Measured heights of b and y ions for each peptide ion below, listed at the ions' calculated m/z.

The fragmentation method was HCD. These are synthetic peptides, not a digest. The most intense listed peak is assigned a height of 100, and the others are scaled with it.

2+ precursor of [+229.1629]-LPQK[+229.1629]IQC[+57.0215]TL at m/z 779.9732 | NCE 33
233.15   3 <y2>
343.25   100 <b1>
393.18   5 <y3>
440.31   2 <b2>
463.32   12 <b4 2+>
519.86   18 <b5 2+>
568.37   3 <b3>
583.89   26 <b6 2+>
608.85   25 <y8 2+>
663.90   26 <b7 2+>
714.43   28 <b8 2+>
991.58   5 <y6>
1038.71   5 <b5>
1119.64   3 <y7>
1166.77   4 <b6>
1216.69   86 <y8>

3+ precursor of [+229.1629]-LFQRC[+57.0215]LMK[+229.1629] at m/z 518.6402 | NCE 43
343.25   100 <b1>
376.28   83 <y1>
387.74   20 <b4 2+>
467.76   11 <b5 2+>
468.77   3 <y5 2+>
490.32   83 <b2>
507.32   88 <y2>
524.30   6 <b6 2+>
532.80   4 <y6 2+>
589.82   3 <b7 2+>
606.33   11 <y7 2+>
618.38   42 <b3>
620.40   31 <y3>
774.48   5 <b4>
780.43   26 <y4>
1047.60   4 <b6>

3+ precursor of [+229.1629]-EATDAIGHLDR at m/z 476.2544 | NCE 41
175.12   33 <y1>
270.65   13 <y4 2+>
290.15   7 <y2>
299.16   6 <y5 2+>
359.21   16 <b1>
403.23   22 <y3>
430.25   14 <b2>
531.30   9 <b3>
540.29   9 <y4>
597.31   37 <y5>
646.32   100 <b4>
710.39   5 <y6>
717.36   22 <b5>
781.43   2 <y7>
830.45   1 <b6>
887.47   2 <b7>

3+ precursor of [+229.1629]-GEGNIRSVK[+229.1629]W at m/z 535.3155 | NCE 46
205.10   2 <y1>
287.19   11 <b1>
416.23   26 <b2>
428.75   11 <b6 2+>
452.78   1 <y5 2+>
472.26   5 <b7 2+>
473.26   30 <b3>
509.32   1 <y6 2+>
521.80   3 <b8 2+>
562.36   37 <y2>
587.30   100 <b4>
594.86   7 <y8 2+>
659.38   2 <y9 2+>
661.42   9 <y3>
700.38   17 <b5>
748.46   20 <y4>
856.48   2 <b6>
1042.58   4 <b8>

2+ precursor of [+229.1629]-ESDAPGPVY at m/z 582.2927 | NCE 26
182.08   9 <y1>
378.20   11 <y3>
532.28   26 <y5>
561.27   20 <b3>
632.31   89 <b4>
729.36   5 <b5>
786.38   100 <b6>
982.50   14 <b8>

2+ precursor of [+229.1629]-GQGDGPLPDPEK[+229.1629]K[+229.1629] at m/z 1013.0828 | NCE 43
287.19   26 <b1>
376.28   30 <y1>
415.25   26 <b2>
472.27   12 <b3>
586.36   4 <y6 2+>
587.30   100 <b4>
644.32   29 <b5>
733.53   21 <y2>
741.37   13 <b6>
854.46   12 <b7>
862.58   4 <y3>
959.63   62 <y4>
1066.54   12 <b9>
1171.71   5 <y6>

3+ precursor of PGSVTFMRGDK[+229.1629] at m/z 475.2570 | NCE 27
155.08   9 <b2>
242.11   5 <b3>
341.18   2 <b4>
376.28   4 <y1>
418.24   4 <y5 2+>
491.30   1 <y2>
491.77   7 <y6 2+>
542.29   30 <y7 2+>
548.32   2 <y3>
591.83   12 <y8 2+>
635.34   39 <y9 2+>
663.86   100 <y10 2+>